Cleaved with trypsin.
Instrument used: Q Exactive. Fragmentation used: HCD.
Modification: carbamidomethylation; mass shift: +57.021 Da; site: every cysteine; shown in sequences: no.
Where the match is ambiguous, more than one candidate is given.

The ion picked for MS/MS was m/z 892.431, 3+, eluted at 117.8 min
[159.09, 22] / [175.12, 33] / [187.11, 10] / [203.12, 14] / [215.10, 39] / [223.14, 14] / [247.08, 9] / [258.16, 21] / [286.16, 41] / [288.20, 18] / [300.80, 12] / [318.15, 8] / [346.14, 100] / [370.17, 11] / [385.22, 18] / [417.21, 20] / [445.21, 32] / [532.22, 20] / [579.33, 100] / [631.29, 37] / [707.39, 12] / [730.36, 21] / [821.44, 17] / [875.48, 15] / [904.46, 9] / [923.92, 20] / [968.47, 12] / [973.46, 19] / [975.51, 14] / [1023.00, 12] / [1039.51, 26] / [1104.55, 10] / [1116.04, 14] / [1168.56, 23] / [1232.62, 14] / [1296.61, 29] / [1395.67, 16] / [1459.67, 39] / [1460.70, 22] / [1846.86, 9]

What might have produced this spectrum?
  VDMVWVVGGSSVYQEAM[Oxidation]NQPGHLR: confident

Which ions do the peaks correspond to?
175.12,y1
288.20,y2
579.33,y5
707.39,y6
821.44,y7
968.47,y8
1039.51,y9
1168.56,y10
1296.61,y11
1459.67,y12
1846.86,y17
923.92,y17(2+)
973.46,y18(2+)
1023.00,y19(2+)
1116.04,y20(2+)
215.10,b2
346.14,b3
445.21,b4
631.29,b5
730.36,b6
975.51,y9-64
1104.55,y10-64
1232.62,y11-64
1395.67,y12-64
187.11,a2
318.15,a3
247.08,internal DM
258.16,internal VW-28
286.16,internal VW
385.22,internal VWV
532.22,internal DMVW
159.09,imm. W

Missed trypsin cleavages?
Missed cleavages: none.

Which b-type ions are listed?
b2, b3, b4, b5 and b6.

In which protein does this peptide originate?
Dihydrofolate reductase (Dhfr, Q920D2), residues 110 to 133.